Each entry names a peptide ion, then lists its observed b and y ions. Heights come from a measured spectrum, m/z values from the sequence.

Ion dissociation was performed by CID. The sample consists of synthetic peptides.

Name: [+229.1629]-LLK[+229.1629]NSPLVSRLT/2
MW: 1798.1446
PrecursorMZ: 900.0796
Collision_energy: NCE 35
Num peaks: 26
343.254 10 b1
389.251 1 y3
456.338 8 b2
476.283 10 y4
493.785 2 y9 2+
556.366 3 b6 2+
575.351 6 y5
612.908 22 b7 2+
662.442 28 b8 2+
672.414 9 y10 2+
688.435 2 y6
705.958 14 b9 2+
728.956 16 y11 2+
784.008 92 b10 2+
785.488 33 y7
813.596 23 b3
840.550 100 b11 2+
872.520 21 y8
927.639 17 b4
986.563 27 y9
1014.671 16 b5
1224.808 10 b7
1323.876 16 b8
1343.821 13 y10
1410.908 5 b9
1456.905 16 y11

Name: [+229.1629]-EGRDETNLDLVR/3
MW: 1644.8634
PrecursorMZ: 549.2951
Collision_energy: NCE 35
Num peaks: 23
175.119 9 y1
274.187 1 y2
286.671 3 b3 2+
308.195 4 y5 2+
344.185 13 b4 2+
359.213 4 b1
387.271 41 y3
408.706 12 b5 2+
416.234 2 b2
459.230 2 b6 2+
502.298 9 y4
516.251 5 b7 2+
537.775 2 y9 2+
572.793 6 b8 2+
615.382 6 y5
630.307 100 b9 2+
644.336 14 y11 2+
687.362 48 b4
729.425 7 y6
736.383 30 b11 2+
830.473 9 y7
959.516 4 y8
1074.543 1 y9

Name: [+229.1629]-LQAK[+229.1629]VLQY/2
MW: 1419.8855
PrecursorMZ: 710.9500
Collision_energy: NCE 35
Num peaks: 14
310.140 2 y2
343.254 16 b1
450.308 34 b4 2+
471.313 14 b2
499.842 38 b5 2+
542.350 20 b3
556.384 63 b6 2+
620.413 100 b7 2+
879.550 12 y5
899.608 6 b4
950.587 11 y6
998.676 8 b5
1078.646 20 y7
1111.760 10 b6

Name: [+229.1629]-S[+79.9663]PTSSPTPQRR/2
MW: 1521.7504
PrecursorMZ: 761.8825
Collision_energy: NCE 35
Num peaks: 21
331.220 4 y2
397.169 55 b1
421.236 1 y7 2+
464.752 3 y8 2+
515.275 14 y9 2+
556.331 69 y4
563.802 87 y10 2+
595.269 6 b3
657.379 9 y5
674.827 21 b10 2+
682.301 91 b4
754.432 15 y6
841.464 59 y7
866.386 1 b6
928.496 21 y8
967.434 5 b7
1029.544 1 y9
1064.486 3 b8
1126.596 100 y10
1192.545 8 b9
1348.646 44 b10

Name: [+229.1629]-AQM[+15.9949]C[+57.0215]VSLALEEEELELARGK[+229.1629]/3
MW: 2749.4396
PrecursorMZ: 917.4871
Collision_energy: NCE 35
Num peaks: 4
508.327 100 y7 2+
822.954 100 y12 2+
858.472 100 y13 2+
958.531 100 y15 2+

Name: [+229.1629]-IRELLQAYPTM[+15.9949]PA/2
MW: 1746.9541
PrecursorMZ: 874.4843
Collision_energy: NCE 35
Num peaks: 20
334.143 3 y3
491.816 2 b6 2+
527.335 4 b7 2+
532.244 23 y5
608.866 17 b8 2+
628.398 3 b3
657.393 5 b9 2+
695.307 8 y6
707.916 28 b10 2+
741.482 4 b4
766.344 2 y7
781.434 85 b11 2+
829.961 5 b12 2+
854.566 10 b5
982.625 12 b6
1053.662 21 b7
1216.725 100 b8
1405.714 2 y12
1414.826 6 b10
1561.861 8 b11

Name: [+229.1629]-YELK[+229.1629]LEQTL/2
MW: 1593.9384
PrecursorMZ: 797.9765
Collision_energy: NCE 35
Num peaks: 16
393.234 8 b1
496.813 26 b4 2+
522.276 22 b2
553.355 23 b5 2+
603.335 6 y5
617.876 95 b6 2+
635.360 8 b3
681.905 100 b7 2+
732.429 66 b8 2+
960.593 10 y6
992.618 8 b4
1073.677 17 y7
1105.702 5 b5
1202.719 10 y8
1234.745 10 b6
1362.803 1 b7

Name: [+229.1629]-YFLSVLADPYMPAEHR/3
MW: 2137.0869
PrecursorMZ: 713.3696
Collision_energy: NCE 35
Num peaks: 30
305.159 6 y5 2+
312.178 10 y2
370.679 6 y6 2+
393.234 3 b1
441.220 2 y3
452.211 3 y7 2+
500.737 74 y8 2+
512.258 14 y4
540.302 4 b2
558.251 8 y9 2+
593.769 5 y10 2+
609.310 100 y5
650.311 8 y11 2+
653.386 38 b3
740.418 49 b4
743.361 1 y13 2+
799.903 2 y14 2+
839.486 70 b5
873.438 1 y15 2+
903.414 16 y7
952.570 15 b6
982.495 7 b15 2+
1000.467 69 y8
1023.608 22 b7
1115.494 20 y9
1138.635 71 b8
1186.531 9 y10
1299.615 1 y11
1398.751 2 b10
1529.791 2 b11